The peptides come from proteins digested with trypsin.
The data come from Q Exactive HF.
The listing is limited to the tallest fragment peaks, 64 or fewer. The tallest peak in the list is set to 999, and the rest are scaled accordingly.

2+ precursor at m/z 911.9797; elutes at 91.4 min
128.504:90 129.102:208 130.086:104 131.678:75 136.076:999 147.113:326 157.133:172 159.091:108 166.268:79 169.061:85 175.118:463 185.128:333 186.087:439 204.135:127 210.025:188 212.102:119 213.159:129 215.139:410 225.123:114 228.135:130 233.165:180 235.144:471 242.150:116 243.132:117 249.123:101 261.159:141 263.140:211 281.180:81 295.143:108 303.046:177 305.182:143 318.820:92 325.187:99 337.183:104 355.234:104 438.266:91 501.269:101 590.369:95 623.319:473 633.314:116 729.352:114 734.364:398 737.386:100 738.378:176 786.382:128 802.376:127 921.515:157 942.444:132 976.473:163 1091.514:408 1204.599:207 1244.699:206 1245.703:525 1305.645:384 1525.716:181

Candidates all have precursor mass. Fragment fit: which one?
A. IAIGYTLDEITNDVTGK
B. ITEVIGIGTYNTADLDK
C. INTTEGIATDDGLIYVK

The answer is A.

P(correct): 0.99
Peaks accounted for:
129.10 → y1-H2O
130.09 → y1-NH3
136.08 → imm. Y
147.11 → y1
157.13 → a2
185.13 → b2
204.14 → y2
242.15 → int AIG
305.18 → y3
355.23 → b4
501.27 → y5-H2O
633.31 → y6
734.36 → y7
976.47 → y9
1091.51 → y10
1204.60 → y11
1305.65 → y12
1525.72 → y14